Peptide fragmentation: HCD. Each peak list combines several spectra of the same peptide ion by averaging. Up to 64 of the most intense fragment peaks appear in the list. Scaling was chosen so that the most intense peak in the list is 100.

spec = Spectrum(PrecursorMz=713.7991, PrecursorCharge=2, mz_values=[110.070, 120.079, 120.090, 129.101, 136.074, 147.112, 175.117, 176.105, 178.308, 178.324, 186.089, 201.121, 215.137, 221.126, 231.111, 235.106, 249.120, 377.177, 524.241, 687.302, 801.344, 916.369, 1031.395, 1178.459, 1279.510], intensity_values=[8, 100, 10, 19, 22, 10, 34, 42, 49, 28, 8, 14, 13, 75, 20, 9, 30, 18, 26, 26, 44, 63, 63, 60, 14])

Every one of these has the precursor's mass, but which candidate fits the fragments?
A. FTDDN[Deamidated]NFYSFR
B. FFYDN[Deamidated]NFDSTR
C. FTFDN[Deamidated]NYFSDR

Option C: FTFDN[Deamidated]NYFSDR. Matched b and y ions: 4 for A, 2 for B and 10 for C.

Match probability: 95%
Fragment annotation: 120.079 is imm F, 136.074 is imm Y, 175.117 is y1, 221.126 is a2, 231.111 is b2-18, 235.106 is int(FS), 249.120 is b2, 377.177 is y3, 524.241 is y4, 687.302 is y5, 801.344 is y6, 916.369 is y7, 1031.395 is y8, 1178.459 is y9, 1279.510 is y10